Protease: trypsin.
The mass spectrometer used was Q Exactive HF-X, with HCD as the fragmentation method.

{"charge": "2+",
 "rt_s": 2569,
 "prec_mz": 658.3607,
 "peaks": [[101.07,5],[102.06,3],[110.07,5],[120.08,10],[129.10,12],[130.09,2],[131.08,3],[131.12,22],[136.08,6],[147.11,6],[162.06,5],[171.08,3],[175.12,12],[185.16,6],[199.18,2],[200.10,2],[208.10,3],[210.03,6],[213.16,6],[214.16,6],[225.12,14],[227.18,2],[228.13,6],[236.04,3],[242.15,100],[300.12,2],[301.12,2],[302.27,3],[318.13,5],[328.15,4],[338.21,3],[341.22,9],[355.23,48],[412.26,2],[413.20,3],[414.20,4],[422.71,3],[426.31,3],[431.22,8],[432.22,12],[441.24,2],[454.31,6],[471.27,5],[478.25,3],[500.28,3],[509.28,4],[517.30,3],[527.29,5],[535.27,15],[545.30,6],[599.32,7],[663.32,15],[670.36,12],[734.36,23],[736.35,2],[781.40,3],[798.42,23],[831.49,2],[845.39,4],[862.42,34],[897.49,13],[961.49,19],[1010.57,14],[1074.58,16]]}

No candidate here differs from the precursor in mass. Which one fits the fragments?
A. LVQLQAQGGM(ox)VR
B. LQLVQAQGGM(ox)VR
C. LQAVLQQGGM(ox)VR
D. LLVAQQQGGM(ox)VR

(B)

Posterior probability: 0.99
Interpreted peaks: 175.12 is y1, 478.25 is y4, 535.27 is y5, 663.32 is y6, 734.36 is y7, 862.42 is y8, 961.49 is y9, 1074.58 is y10, 242.15 is b2, 355.23 is b3, 454.31 is b4, 471.27 is y5-CH4SO, 599.32 is y6-CH4SO, 670.36 is y7-CH4SO, 798.42 is y8-CH4SO, 845.39 is y8-NH3, 897.49 is y9-CH4SO, 1010.57 is y10-CH4SO, 225.12 is b2-NH3, 338.21 is b3-NH3, 214.16 is a2, 426.31 is a4, 185.16 is internal-LV-CO, 200.10 is internal-QA, 213.16 is internal-LV, 228.13 is internal-VQ, 341.22 is internal-QLV, 412.26 is internal-LVQA, 101.07 is imm(Q)